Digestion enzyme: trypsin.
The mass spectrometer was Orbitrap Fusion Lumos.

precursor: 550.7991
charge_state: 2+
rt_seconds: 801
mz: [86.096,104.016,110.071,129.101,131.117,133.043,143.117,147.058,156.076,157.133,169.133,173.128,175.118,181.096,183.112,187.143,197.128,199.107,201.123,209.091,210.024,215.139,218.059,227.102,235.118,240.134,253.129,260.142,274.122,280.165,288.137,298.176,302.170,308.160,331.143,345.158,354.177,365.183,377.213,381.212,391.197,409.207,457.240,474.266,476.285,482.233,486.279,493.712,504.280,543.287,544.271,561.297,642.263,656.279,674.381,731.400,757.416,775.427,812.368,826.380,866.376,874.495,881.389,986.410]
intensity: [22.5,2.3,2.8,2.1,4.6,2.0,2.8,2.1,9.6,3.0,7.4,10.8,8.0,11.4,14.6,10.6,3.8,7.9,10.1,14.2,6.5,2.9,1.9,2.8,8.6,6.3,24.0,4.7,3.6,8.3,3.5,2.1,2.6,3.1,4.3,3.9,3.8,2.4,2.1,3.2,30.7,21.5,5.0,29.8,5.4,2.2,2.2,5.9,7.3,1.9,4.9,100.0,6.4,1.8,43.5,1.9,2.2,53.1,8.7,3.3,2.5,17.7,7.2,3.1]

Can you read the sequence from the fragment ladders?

Precursor m/z 550.7991 at 2+ works out to 1099.584 Da neutral mass.

From the C-terminus, the y series, with water plus one proton (19.018) as its origin:
y1 175.118: +156.100 = R
y3 377.213: +202.095 = a gap that could be A + M, or T + T
y4 474.266: +97.053 = P
y5 561.297: +87.031 = S
y6 674.381: +113.084 = L/I
y7 775.427: +101.046 = T
y8 874.495: +99.068 = V
Remainder from the last y ion to MH+: 226.10 = a gap that could be E + P

Putting the steps together: <226.10>VTLSP<202.095>R. This is not a full sequence. Mass does not tell L from I, so L stands for either.

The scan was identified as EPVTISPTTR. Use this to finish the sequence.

EP accounts for the 226.10 gap (calc. 226.095).
TT accounts for the 202.095 gap (calc. 202.095).
Calculated mass 1099.587 Da; observed 1099.584 Da.

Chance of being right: 99%
Explained peaks:
y1 175.118
y3 377.213
y4 474.266
y5 561.297
y6 674.381
y7 775.427
y8 874.495
y9^2+ 486.279
b2 227.102
y4-NH3 457.240
y5-H2O 543.287
y5-NH3 544.271
y7-H2O 757.416
b2-H2O 209.091
b3-H2O 308.160
b4-H2O 409.207
a2 199.107
a3 298.176
internal PV-CO 169.133
internal VT-CO 173.128
internal VT-H2O 183.112
internal TI-CO 187.143
internal PV 197.128
internal VT 201.123
internal TI 215.139
internal TIS 302.170
immonium L/I 86.096